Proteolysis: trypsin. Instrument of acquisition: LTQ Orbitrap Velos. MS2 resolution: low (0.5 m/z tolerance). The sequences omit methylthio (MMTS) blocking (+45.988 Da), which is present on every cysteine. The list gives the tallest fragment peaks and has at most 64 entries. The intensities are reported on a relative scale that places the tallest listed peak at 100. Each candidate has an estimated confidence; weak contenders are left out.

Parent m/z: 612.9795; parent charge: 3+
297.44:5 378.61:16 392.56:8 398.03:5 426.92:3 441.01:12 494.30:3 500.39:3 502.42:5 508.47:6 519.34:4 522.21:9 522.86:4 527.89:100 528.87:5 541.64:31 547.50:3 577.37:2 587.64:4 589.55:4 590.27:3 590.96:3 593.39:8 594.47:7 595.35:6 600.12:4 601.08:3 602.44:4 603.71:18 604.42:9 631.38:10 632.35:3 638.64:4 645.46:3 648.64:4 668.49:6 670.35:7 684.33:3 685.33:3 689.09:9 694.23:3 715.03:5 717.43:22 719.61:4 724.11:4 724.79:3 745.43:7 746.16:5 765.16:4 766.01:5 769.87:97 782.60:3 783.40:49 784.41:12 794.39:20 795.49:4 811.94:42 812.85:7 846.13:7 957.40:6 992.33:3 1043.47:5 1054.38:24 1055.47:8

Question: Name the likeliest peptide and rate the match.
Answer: AVAHQYLPYYEQNLK, confident, 99%

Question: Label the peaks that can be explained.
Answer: b8(2+) (441.01), y4 (502.42), b9(2+) (522.21), y8(2+) (527.89), b10(2+) (603.71), y5 (631.38), y5 isotope (632.35), b11(2+) (668.49), b6 (670.35), b7 (783.40), b7 isotope (784.41), y6 (794.39), y6 isotope (795.49), y7 (957.40), b9 (1043.47), y8 (1054.38), y8 isotope (1055.47)